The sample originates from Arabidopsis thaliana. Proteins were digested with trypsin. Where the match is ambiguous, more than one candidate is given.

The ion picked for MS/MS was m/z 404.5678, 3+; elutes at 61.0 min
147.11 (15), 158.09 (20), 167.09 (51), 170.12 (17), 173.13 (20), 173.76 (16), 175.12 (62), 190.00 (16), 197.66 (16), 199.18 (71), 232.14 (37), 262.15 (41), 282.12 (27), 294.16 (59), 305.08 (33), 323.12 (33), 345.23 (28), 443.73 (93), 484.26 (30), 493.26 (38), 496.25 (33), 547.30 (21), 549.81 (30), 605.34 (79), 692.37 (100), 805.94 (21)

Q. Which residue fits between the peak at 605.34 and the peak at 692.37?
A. The distance between the peaks is 87.03, which fits the residue mass of serine (S), 87.03.

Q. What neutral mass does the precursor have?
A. Mass (neutral) 1210.682 Da, computed as (m/z − 1.00728) × 3.

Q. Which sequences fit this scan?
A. LLVH[Carbamidomethyl]SPYIGR, fairly high

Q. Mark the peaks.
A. 158.09 y1-17 | 175.12 y1 | 199.18 a2 | 232.14 y2 | 282.12 H[Carbamidomethyl]S internal | 294.16 VH[Carbamidomethyl] internal | 345.23 y3 | 443.73 y7^2+ | 484.26 y8-18^2+ | 493.26 y8^2+ | 549.81 y9^2+ | 605.34 y5 | 692.37 y6

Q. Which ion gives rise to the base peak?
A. The m/z 692.37 peak is y6, meaning the last 6 residues (SPYIGR), charge 1+.

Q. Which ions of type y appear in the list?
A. y1, y2, y3, y5, y6, y7, y8 and y9.

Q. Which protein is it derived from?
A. (thale cress) hypothetical protein (At1g51580, A0A178WDD2), residues 364 to 373 (shared; other genes: 2).